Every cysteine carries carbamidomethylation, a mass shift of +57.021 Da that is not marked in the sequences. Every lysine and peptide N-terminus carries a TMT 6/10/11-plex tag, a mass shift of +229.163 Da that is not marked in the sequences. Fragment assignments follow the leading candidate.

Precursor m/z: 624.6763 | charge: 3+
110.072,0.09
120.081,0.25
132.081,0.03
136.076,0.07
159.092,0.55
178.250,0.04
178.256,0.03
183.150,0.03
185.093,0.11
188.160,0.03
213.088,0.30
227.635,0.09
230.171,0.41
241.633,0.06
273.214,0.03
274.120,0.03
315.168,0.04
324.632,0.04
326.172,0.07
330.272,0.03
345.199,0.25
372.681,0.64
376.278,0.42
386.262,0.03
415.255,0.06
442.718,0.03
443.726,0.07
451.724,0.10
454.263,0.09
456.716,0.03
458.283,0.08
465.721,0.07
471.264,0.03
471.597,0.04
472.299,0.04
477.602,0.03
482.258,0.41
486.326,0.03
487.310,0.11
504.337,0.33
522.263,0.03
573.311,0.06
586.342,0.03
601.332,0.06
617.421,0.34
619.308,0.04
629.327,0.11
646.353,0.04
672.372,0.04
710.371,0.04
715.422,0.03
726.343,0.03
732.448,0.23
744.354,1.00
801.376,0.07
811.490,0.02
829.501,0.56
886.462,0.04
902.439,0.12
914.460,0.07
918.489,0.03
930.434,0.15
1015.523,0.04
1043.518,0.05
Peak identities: y1 +K (376.278), y2 +Q (504.337), y3 +L (617.421), y4 +D (732.448), y5 +P (829.501), y5^2 (415.255), b1 +D (345.199), b2 +H (482.258), b2^2 (241.633), b3 +F (629.327), b3^2 (315.168), b4 +D (744.354), b4^2 (372.681), b5 +W (930.434), b5^2 (465.721), b6 +L (1043.518), b6^2 (522.263), y2-H2O (486.326), y2-NH3 (487.310), y4-NH3 (715.422), y5-H2O (811.490), b4-H2O (726.343), b5-H2O^2 (456.716), a2 (454.263), a3 (601.332), a5 (902.439), a6 (1015.523), int. PD-CO (185.093), int. PD (213.088), int. LPD (326.172), immonium H (110.072), immonium F (120.081), immonium W (159.092), cleaved tag (230.171)
Proposed sequence: DHFDWLPDLQK, near certain, 99%
Mods: only the fixed ones
Molecular formula: C82[13C]8H132N18[15N]2O23
Monoisotopic mass: 1870.9983 Da
Precursor mass error: +4.7 ppm
Explained intensity: 84%
Bonds covered: 10 of 10
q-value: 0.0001
Taxon: Desulfitobacterium hafniense
Neutral mass: 1871.007 Da

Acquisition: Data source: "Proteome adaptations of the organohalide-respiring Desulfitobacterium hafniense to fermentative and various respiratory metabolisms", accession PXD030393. Sample: Desulfitobacterium hafniense DCB-2. Sample conditions: strain: DCB-2; material: cells; extract: OFF-Gel peptide fraction; fraction: 01. Digestion was done with trypsin. The peptide ions were fragmented by HCD; the mass spectrometer was Orbitrap Fusion Lumos.